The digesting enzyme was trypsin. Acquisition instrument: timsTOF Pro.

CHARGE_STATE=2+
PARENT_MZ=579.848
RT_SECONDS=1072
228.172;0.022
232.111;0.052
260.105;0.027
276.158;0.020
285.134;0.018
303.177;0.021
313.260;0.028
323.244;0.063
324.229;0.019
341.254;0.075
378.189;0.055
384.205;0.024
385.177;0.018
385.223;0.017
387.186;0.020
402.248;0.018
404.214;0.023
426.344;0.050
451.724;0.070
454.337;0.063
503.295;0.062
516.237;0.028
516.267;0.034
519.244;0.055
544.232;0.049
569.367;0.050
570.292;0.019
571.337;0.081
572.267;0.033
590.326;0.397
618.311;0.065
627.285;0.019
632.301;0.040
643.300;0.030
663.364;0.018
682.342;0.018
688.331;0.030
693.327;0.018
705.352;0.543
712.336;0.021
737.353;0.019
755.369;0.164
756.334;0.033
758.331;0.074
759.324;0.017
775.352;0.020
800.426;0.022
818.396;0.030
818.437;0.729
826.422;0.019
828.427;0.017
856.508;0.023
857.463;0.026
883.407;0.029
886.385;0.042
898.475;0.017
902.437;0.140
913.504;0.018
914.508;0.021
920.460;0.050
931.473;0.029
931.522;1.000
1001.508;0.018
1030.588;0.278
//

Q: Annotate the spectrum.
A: 228.172 b2; 303.177 y2; 313.260 a3; 323.244 b3-H2O; 324.229 b3-NH3; 341.254 b3; 385.223 y3-NH3; 402.248 y3; 426.344 a4; 454.337 b4; 503.295 y4; 569.367 b5; 571.337 precursor-NH3(2+); 590.326 y5; 688.331 y6-NH3; 705.352 y6; 800.426 y7-H2O; 818.437 y7; 856.508 b8; 913.504 y8-H2O; 931.522 y8; 1030.588 y9

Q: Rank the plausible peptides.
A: KVIIDSTVQR
P(correct): 99%

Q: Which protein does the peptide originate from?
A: Eukaryotic translation initiation factor 3 subunit M (XAT740_LOCUS38774, A0A815S9Y3, Adineta ricciae), residues 361 to 370; the same sequence is also encoded elsewhere (other genes: 8).

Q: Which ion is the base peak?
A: Ion y8 is the peak at m/z 931.522: the last 8 residues (IIDSTVQR), charge 1+.

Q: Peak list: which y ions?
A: y2, y3, y4, y5, y6, y7, y8 and y9.

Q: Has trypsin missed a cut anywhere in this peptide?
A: Number missed: 1, directly after K1.